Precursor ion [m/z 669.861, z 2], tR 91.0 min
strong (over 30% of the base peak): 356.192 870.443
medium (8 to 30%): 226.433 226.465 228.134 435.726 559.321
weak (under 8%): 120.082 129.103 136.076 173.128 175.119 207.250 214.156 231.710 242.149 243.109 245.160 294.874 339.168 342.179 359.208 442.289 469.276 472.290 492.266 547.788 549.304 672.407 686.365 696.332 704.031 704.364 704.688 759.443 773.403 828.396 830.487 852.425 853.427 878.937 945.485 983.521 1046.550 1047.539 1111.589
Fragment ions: 175.119 (y1+), 549.304 (y5+), 686.365 (y6+), 773.403 (y7+), 870.443 (y8+), 435.726 (y8++), 983.521 (y9+), 492.266 (y9++), 1111.589 (y10+), 228.134 (b2+), 356.192 (b3+), 469.276 (b4+), 852.425 (y8-H2O+), 853.427 (y8-NH3+), 547.788 (y10-NH3++), 339.168 (b3-NH3+), 214.156 (int QI-CO), 242.149 (int QI), 243.109 (int NQ)
Call: LNQIPSHSSSIR, 99%
PTMs: none
Formula: C56H95N19O19
Calculated monoisotopic mass: 1337.7052 Da
Explained intensity: 69%
Bond coverage: 7 of 11
Cleavage: one end was not made by the enzyme

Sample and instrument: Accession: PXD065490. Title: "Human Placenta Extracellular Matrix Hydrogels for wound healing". Origin (species): Homo sapiens. Experimental condition: material: decellularized placental extracellular matrix. Digestion of the proteins employed trypsin. Instrument used: Orbitrap Exploris 480.